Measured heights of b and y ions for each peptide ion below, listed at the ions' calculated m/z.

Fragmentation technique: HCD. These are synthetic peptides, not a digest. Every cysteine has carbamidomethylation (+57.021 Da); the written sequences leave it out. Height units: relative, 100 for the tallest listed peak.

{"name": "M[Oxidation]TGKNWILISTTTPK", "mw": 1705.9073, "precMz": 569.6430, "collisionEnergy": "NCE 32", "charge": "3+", "Mz": [147.113, 244.166, 249.090, 345.213, 367.668, 424.210, 434.207, 446.261, 480.752, 537.294, 547.309, 634.341, 734.329, 747.425, 780.443, 847.413, 860.509, 960.497, 973.593, 1273.715], "relInt": [8.3, 48.2, 7.9, 10.6, 15.2, 10.3, 4.6, 6.0, 4.9, 1.7, 19.4, 100.0, 56.2, 72.4, 2.2, 34.6, 86.1, 16.1, 4.6, 1.6], "assignment": ["y1", "y2", "b2", "y3", "b6²⁺", "b7²⁺", "b4", "y4", "b8²⁺", "b9²⁺", "y5", "y6", "b6", "y7", "y14²⁺", "b7", "y8", "b8", "y9", "y11"]}

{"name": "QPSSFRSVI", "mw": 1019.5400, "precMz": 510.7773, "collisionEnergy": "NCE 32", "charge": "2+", "Mz": [132.102, 231.170, 354.706, 395.696, 398.222, 445.230, 446.748, 474.303, 621.372, 708.404, 795.436, 892.489], "relInt": [33.3, 3.7, 0.8, 3.3, 1.0, 47.6, 6.7, 17.4, 28.6, 23.8, 100.0, 7.8], "assignment": ["y1", "y2", "y6²⁺", "b7²⁺", "y7²⁺", "b8²⁺", "y8²⁺", "y4", "y5", "y6", "y7", "y8"]}

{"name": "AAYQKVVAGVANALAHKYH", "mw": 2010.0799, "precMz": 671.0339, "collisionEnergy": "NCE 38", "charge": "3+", "Mz": [143.081, 156.077, 292.651, 306.145, 319.140, 328.169, 420.230, 434.203, 447.235, 477.251, 494.285, 512.770, 562.298, 562.304, 584.294, 626.333, 655.331, 661.367, 760.435, 768.415, 789.449, 831.472, 839.452, 888.494, 953.495, 987.562, 1024.532, 1058.599, 1180.622, 1251.659], "relInt": [5.6, 100.0, 5.3, 6.3, 20.6, 5.9, 4.4, 5.7, 16.3, 3.2, 2.4, 2.3, 3.1, 3.1, 13.5, 2.9, 15.8, 12.3, 5.6, 6.0, 5.6, 3.5, 4.5, 16.7, 6.0, 2.3, 5.7, 2.9, 3.6, 2.5], "assignment": ["b2", "y1", "y4²⁺", "b3", "y2", "y5²⁺", "y7²⁺", "b4", "y3", "y8²⁺", "b10²⁺", "y9²⁺", "b5", "y10²⁺", "y4", "y12²⁺", "y5", "b6", "b7", "y6", "y15²⁺", "b8", "y7", "b9", "y8", "b10", "y9", "b11", "y11", "y12"]}

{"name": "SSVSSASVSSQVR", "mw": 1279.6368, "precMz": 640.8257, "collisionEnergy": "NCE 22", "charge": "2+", "Mz": [175.071, 175.119, 274.140, 274.187, 361.172, 402.246, 417.227, 448.204, 460.743, 489.278, 504.259, 519.241, 553.794, 576.310, 597.310, 606.273, 675.378, 705.341, 762.410, 792.373, 833.448, 879.405, 920.480, 1007.512, 1106.580], "relInt": [7.9, 13.9, 18.0, 11.9, 24.0, 8.0, 0.9, 6.6, 1.8, 30.1, 10.0, 16.8, 30.9, 93.5, 2.1, 9.0, 42.2, 6.6, 100.0, 5.9, 50.2, 0.7, 46.6, 76.5, 6.9], "assignment": ["b2", "y1", "b3", "y2", "b4", "y3", "y8²⁺", "b5", "y9²⁺", "y4", "y10²⁺", "b6", "y11²⁺", "y5", "y12²⁺", "b7", "y6", "b8", "y7", "b9", "y8", "b10", "y9", "y10", "y11"]}

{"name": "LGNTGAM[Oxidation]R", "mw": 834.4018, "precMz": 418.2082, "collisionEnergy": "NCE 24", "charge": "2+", "Mz": [171.113, 175.119, 285.156, 333.155, 386.203, 450.213, 551.261, 665.304, 722.325], "relInt": [48.7, 15.9, 19.2, 18.6, 13.1, 85.5, 35.4, 38.1, 100.0], "assignment": ["b2", "y1", "b3", "y6²⁺", "b4", "y4", "y5", "y6", "y7"]}

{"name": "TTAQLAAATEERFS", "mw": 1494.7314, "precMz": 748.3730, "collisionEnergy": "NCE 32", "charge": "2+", "Mz": [106.050, 203.103, 253.118, 274.140, 402.198, 409.219, 515.282, 538.262, 586.320, 622.318, 657.357, 667.305, 728.394, 768.352, 839.389, 910.427, 981.464, 1094.548, 1222.606, 1243.628, 1293.643], "relInt": [0.3, 29.4, 1.6, 6.0, 21.5, 11.5, 9.4, 15.0, 3.9, 1.5, 2.4, 8.8, 0.8, 30.1, 46.0, 72.4, 100.0, 42.0, 10.8, 1.3, 10.9], "assignment": ["y1", "b2", "y2", "b3", "b4", "y3", "b5", "y4", "b6", "b12²⁺", "b7", "y5", "b8", "y6", "y7", "y8", "y9", "y10", "y11", "b12", "y12"]}

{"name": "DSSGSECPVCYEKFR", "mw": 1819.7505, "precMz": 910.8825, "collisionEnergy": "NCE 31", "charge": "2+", "Mz": [175.119, 203.066, 322.187, 347.120, 434.152, 450.282, 549.774, 563.194, 579.325, 629.789, 694.310, 723.225, 737.826, 742.388, 766.337, 809.853, 820.278, 853.369, 902.419, 919.346, 1001.487, 1098.540, 1258.571, 1387.613, 1474.645, 1531.667, 1618.699, 1646.646], "relInt": [10.8, 5.1, 13.0, 3.3, 6.4, 13.9, 8.1, 7.6, 9.7, 21.6, 4.1, 6.8, 8.8, 14.9, 14.8, 15.1, 1.1, 17.7, 38.9, 2.9, 8.1, 100.0, 33.1, 11.8, 5.6, 5.5, 1.7, 1.6], "assignment": ["y1", "b2", "y2", "b4", "b5", "y3", "y8²⁺", "b6", "y4", "y9²⁺", "y10²⁺", "b7", "y11²⁺", "y5", "y12²⁺", "y13²⁺", "b8", "y14²⁺", "y6", "b9", "y7", "y8", "y9", "y10", "y11", "y12", "y13", "b14"]}

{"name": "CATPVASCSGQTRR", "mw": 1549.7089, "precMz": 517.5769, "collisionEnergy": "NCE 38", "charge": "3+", "Mz": [175.119, 232.075, 333.123, 476.225, 511.743, 561.278, 609.804, 660.328], "relInt": [29.4, 23.4, 23.8, 5.6, 29.4, 20.5, 100.0, 37.7], "assignment": ["y1", "b2", "b3", "y8²⁺", "y9²⁺", "y10²⁺", "y11²⁺", "y12²⁺"]}

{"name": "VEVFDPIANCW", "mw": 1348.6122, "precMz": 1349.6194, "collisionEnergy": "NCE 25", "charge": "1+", "Mz": [229.118, 328.187, 365.128, 475.255, 479.171, 550.208, 590.282, 663.292, 687.335, 760.345, 800.419, 871.456, 875.372, 985.499, 1022.440, 1121.508, 1145.530, 1250.551], "relInt": [4.3, 6.3, 6.3, 2.6, 6.6, 8.2, 23.1, 1.4, 10.2, 100.0, 35.9, 39.6, 21.1, 21.3, 6.9, 4.5, 23.8, 0.6], "assignment": ["b2", "b3", "y2", "b4", "y3", "y4", "b5", "y5", "b6", "y6", "b7", "b8", "y7", "b9", "y8", "y9", "b10", "y10"]}